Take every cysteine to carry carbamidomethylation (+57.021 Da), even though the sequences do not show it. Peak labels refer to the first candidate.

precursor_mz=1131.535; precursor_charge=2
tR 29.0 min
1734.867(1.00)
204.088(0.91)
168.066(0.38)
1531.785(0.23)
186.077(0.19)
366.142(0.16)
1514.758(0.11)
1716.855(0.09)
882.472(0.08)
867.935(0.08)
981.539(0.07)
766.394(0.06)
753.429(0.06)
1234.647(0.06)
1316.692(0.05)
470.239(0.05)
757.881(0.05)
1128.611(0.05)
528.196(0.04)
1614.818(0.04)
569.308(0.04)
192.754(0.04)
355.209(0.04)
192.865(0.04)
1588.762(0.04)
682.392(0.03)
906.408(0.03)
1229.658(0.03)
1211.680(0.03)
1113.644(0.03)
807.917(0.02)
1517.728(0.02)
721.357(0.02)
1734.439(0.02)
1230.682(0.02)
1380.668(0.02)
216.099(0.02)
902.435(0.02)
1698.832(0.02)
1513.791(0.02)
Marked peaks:
- y3 +HAK, 355.209
- y4 +D, 470.239
- y5 +V, 569.308
- y6 +L, 682.392
- y7 +A, 753.429
- y8 +E, 882.472
- y9 +V, 981.539
- y10 +F, 1128.611
- y11 +T, 1229.658
- y12 +S, 1316.692
- b2 +TN, 216.099
- HexNAc-2H2O oxonium, 168.066
- HexNAc-H2O oxonium, 186.077
- HexNAc oxonium, 204.088
- HexHexNAc oxonium, 366.142
- Hex2HexNAc oxonium, 528.196
- Y0^2, 766.394
- Y1^2, 867.935
- Y0, 1531.785
- Y1, 1734.867
Candidate: TNSTFVEALVDHAK with an N-glycan of about 730 Da, composition not settled 90%
Observed mass: 2261.055 Da

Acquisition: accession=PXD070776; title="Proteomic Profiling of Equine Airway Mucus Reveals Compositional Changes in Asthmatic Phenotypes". Sample origin: Equus caballus. Sample conditions: material: airway mucus from bronchoalveolar lavage fluid; extract: Alcian Blue precipitated mucus pellet, FASP tryptic digest. The protease used was trypsin. Fragmentation by HCD; spectra measured on Q Exactive HF.